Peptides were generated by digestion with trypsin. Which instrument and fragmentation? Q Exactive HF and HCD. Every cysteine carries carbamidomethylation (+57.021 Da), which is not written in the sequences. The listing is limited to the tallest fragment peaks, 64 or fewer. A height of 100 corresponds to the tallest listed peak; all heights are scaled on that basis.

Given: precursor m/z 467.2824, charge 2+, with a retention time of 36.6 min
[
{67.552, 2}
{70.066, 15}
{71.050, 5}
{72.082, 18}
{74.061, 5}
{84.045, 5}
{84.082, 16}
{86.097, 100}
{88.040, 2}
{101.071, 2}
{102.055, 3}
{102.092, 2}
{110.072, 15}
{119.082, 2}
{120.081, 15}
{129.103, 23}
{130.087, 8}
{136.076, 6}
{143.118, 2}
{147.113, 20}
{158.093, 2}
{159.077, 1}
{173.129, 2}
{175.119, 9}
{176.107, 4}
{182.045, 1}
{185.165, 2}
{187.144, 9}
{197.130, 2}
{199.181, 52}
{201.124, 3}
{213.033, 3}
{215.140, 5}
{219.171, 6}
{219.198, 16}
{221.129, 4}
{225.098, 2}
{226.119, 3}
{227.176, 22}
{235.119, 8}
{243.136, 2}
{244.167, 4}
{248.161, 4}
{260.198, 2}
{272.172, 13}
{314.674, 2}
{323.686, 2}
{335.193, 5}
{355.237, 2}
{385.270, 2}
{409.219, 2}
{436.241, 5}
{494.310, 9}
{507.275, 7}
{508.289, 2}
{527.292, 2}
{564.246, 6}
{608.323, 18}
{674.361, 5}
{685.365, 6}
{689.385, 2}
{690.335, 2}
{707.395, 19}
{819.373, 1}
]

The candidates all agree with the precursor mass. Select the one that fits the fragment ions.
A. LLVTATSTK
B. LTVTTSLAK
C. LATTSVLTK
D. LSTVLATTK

A, sequence LLVTATSTK. Matching b and y ions: 8 for A, 2 for B, 2 for C and 3 for D.

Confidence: probable
Ion assignments: imm(V) 72.082, imm(T) 74.061, imm(K-NH3) 84.082, imm(L/I) 86.097, y1-H2O 129.103, y1-NH3 130.087, y1 147.113, internal-VT-CO 173.129, a2 199.181, internal-VT 201.124, b2 227.176, y2 248.161, y3 335.193, y4 436.241, y5 507.275, y6 608.323, y7-H2O 689.385, y7 707.395